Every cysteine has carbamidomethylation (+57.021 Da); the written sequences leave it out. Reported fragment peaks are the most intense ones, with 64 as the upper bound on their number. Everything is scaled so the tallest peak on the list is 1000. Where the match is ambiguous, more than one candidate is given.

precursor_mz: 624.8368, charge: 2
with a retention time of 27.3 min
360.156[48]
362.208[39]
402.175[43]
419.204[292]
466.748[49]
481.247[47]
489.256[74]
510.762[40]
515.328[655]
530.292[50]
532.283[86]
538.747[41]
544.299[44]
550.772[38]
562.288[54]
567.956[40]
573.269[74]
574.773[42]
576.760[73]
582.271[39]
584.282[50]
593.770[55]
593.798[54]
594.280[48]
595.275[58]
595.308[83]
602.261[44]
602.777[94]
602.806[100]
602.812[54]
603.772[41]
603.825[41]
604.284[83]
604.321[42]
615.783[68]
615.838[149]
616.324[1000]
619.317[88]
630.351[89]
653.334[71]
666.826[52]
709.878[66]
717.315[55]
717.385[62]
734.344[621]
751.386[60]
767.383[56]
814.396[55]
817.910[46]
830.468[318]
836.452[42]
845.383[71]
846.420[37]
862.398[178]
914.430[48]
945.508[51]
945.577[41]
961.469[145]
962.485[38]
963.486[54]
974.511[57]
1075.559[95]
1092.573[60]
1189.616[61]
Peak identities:
m/z 515.33: y4+
m/z 630.35: y5+ +D
m/z 717.39: y6+ +S
m/z 830.47: y7+ +I
m/z 945.51: y8+ +D
m/z 1092.57: y9+ +F
m/z 419.20: b3+ +RFD
m/z 532.28: b4+ +I
m/z 619.32: b5+ +S
m/z 734.34: b6+ +D
m/z 862.40: b7+ +Q
m/z 961.47: b8+ +V
m/z 481.25: b8++
m/z 1075.56: y9-NH3+
m/z 402.18: b3-NH3+
m/z 717.32: b6-NH3+
m/z 845.38: b7-NH3+
m/z 615.84: p-H2O++
m/z 616.32: p-NH3++
ID: RFDISDQVIR - likely; else RFDISDQVLR - unlikely
Leucine and isoleucine cannot be told apart here.
Measured neutral mass: 1247.659 Da

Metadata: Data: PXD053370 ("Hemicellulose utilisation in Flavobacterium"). Organism of origin: Flavobacterium sp. F52. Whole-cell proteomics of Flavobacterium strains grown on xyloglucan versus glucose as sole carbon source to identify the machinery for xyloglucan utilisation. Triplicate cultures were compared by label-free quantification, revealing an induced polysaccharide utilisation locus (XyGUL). Sample conditions: material: whole cells; medium: minimal A medium with glucose. Digestion of the proteins employed trypsin. The spectra were recorded on Orbitrap Fusion.